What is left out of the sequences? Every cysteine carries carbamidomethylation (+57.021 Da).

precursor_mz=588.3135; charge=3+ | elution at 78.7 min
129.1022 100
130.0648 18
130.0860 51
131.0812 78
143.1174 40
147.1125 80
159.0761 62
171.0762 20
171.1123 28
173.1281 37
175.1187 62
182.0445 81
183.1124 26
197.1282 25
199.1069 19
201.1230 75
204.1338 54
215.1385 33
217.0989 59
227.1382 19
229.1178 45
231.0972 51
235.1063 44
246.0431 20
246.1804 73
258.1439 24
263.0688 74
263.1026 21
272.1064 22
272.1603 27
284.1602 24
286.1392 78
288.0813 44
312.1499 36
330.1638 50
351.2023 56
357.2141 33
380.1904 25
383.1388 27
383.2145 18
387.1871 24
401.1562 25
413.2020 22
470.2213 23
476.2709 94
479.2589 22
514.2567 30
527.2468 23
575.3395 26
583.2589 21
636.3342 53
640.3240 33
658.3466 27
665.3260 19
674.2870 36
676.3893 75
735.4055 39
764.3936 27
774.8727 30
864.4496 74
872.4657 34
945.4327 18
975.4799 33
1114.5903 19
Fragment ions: y1 (147.1125) | y2 (246.1804) | y4 (476.2709) | y5 (575.3395) | y6 (676.3893) | y8 (864.4496) | b2 (159.0761) | b3 (272.1603) | b7 (658.3466) | y1-H2O (129.1022) | y1-NH3 (130.0860) | y3-H2O (357.2141) | y9-NH3 (975.4799) | b5-H2O (470.2213) | b7-H2O (640.3240) | a2 (131.0812) | int. DLG (286.1392) | int. LTD (330.1638) | int. TDLG (387.1871)
Interpretation: SALTDLGLQGMTVTEVK, probability 0.99
Formula: C75H131N19O27S
Matched intensity: 40%
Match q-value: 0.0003
Protein match: Nitrogen regulatory protein P-II (SAMN04488557_3300, A0A1I7NSQ5)

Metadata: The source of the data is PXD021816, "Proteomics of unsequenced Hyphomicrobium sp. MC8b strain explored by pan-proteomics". Derived from Hyphomicrobium sp. MC8b. Experimental condition: strain: MC8b; material: cells; medium: mineral minimal medium; time: exponential phase; genome: PRJEB40967. The enzyme used for digestion was trypsin. The mass spectrometer used for acquisition was Q Exactive HF.